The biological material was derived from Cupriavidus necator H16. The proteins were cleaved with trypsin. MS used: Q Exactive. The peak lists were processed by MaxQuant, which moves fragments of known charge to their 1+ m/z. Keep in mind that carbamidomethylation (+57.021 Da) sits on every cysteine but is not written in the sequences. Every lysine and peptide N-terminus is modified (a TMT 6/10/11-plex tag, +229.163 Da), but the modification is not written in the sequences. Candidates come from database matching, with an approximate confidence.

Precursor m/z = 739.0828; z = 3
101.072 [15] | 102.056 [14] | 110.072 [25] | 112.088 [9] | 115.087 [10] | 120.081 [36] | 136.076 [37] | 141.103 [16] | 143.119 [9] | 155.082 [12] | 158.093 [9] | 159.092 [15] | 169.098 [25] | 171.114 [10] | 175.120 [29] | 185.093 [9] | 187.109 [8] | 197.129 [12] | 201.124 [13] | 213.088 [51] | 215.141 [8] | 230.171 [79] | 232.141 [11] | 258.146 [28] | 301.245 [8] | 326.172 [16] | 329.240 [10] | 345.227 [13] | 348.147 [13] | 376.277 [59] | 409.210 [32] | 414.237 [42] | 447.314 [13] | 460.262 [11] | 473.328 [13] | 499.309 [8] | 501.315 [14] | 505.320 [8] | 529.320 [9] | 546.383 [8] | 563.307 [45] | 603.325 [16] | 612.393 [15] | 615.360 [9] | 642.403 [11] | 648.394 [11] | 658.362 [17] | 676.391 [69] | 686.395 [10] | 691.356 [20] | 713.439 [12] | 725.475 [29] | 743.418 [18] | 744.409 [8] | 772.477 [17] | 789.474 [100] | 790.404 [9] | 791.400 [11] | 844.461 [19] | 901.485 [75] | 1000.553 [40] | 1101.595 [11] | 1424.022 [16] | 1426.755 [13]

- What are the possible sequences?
  VSM(ox)LLPDLTVGTGANGVIGR [very high]

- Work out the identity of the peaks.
  112.088 -> R-NH3 immonium; 158.093 -> y(1)-NH3; 175.120 -> y(1); 230.171 -> tag ion; 232.141 -> y(2); 258.146 -> internal-TVG; 301.245 -> a(1); 326.172 -> internal-LPD; 329.240 -> b(1); 345.227 -> y(3); 499.309 -> b(3)-CH4SO; 501.315 -> y(5); 563.307 -> b(3); 612.393 -> b(4)-CH4SO; 615.360 -> y(6); 648.394 -> a(4); 676.391 -> b(4); 686.395 -> y(7); 725.475 -> b(5)-CH4SO; 743.418 -> y(8); 789.474 -> b(5); 844.461 -> y(9); 901.485 -> y(10); 1000.553 -> y(11); 1101.595 -> y(12); 1426.755 -> y(15)

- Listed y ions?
  y1, y2, y3, y5, y6, y7, y8, y9, y10, y11, y12 and y15.

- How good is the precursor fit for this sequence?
  m/z calculated: 739.0821. Resulting error: +0.9 ppm.

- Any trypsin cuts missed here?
  None present.

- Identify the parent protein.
  Superoxide dismutase [Cu-Zn] (H16_B1110, Q0K273), residues 140 to 159.